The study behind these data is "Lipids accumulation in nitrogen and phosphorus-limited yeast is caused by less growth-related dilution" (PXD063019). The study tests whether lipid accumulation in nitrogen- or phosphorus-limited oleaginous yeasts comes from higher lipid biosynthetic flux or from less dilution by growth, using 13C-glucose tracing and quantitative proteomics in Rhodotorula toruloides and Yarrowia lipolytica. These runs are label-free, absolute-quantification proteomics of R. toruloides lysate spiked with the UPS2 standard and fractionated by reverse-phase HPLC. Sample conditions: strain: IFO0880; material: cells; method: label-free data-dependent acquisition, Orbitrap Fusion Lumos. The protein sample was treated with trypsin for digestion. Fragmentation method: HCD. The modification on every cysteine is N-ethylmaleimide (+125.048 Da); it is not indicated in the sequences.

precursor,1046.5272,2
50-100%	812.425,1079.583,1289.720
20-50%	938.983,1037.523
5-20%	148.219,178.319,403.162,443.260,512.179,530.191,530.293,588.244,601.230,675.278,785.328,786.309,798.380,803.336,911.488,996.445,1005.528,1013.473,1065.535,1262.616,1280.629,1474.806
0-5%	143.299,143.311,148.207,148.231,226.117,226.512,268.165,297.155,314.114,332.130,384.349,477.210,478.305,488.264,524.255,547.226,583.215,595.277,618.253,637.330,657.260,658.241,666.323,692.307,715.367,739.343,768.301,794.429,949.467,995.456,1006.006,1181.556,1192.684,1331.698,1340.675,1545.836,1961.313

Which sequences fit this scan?
QSPSM[+15.9949]AGQPLPAVPGGASPQAK
Confidence: high
Competing matches: -

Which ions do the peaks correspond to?
y9 812.425, y14 1289.720, y12 1079.583, prec-H2O^2+ 1037.523, y20^2+ 938.983, PSM[+15.9949]AGQ internal 588.244, y4 443.260, b8 803.336, b10 1013.473, b13 1280.629, b8-NH3 786.309, y16 1474.806, b8-H2O 785.328, y10 911.488, y5 530.293, PSM[+15.9949]A internal 403.162, b6-NH3 601.230, b7 675.278, b5-NH3 530.191, b10-NH3 996.445, b13-H2O 1262.616, b10-H2O 995.456, PLPAV internal 478.305, y17 1545.836, b7-NH3 658.241, b12 1181.556, QP internal 226.117, b10-CH4SO 949.467, b6 618.253, PSM[+15.9949] internal 332.130, PSM[+15.9949]-H2O internal 314.114, b7-H2O 657.260, y8 715.367, PQA internal 297.155, PAV internal 268.165

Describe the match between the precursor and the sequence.
m/z (calc) = 1046.5282; error = -1.0 ppm.

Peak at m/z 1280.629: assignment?
m/z 1280.629 is due to b13, that is, the first 13 residues (QSPSMAGQPLPAV), charge 1+.

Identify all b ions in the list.
b6, b7, b8, b10, b12 and b13.